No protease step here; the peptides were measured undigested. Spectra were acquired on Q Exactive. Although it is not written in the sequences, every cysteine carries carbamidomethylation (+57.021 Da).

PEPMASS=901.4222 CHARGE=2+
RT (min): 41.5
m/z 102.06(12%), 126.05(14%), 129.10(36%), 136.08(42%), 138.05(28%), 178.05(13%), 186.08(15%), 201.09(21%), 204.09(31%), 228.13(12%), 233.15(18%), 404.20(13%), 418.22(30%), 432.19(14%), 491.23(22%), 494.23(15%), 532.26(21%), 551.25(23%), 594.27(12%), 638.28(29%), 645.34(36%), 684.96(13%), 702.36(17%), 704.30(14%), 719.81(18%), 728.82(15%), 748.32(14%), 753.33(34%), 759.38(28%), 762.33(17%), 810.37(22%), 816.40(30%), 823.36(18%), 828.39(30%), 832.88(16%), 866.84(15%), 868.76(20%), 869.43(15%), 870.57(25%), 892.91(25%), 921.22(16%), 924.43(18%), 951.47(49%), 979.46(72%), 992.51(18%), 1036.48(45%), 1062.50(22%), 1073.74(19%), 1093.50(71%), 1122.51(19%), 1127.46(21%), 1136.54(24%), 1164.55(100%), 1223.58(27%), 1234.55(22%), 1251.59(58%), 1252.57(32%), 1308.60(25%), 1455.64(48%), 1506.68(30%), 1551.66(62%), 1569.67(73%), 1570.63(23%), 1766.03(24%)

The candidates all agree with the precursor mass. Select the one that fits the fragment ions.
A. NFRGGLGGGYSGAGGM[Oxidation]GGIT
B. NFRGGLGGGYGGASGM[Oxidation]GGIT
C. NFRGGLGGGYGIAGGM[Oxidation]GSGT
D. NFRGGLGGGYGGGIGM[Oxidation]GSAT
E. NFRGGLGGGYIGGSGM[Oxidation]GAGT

NFRGGLGGGYGGASGM[Oxidation]GGIT, choice B. Per candidate, the matched b and y ions number 15 for A, 19 for B, 9 for C, 10 for D and 8 for E.

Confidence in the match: secure
Fragment matches: 102.06 [y1-H2O], 136.08 [immonium Y], 228.13 [int(GGL)], 233.15 [y2], 418.22 [b3], 494.23 [y5], 532.26 [b5], 551.25 [y6], 638.28 [y7], 645.34 [b6], 702.36 [b7], 719.81 [b16-NH3²⁺], 748.32 [y9-H2O], 759.38 [b8], 762.33 [y18-NH3²⁺], 816.40 [b9], 823.36 [y10], 832.88 [b19-H2O²⁺], 892.91 [parent-NH3²⁺], 951.47 [a10], 979.46 [b10], 1036.48 [b11], 1093.50 [b12], 1164.55 [b13], 1223.58 [a14], 1234.55 [b14-NH3], 1251.59 [b14], 1252.57 [y15-H2O], 1308.60 [b15], 1455.64 [b16], 1551.66 [b18-H2O], 1569.67 [b18]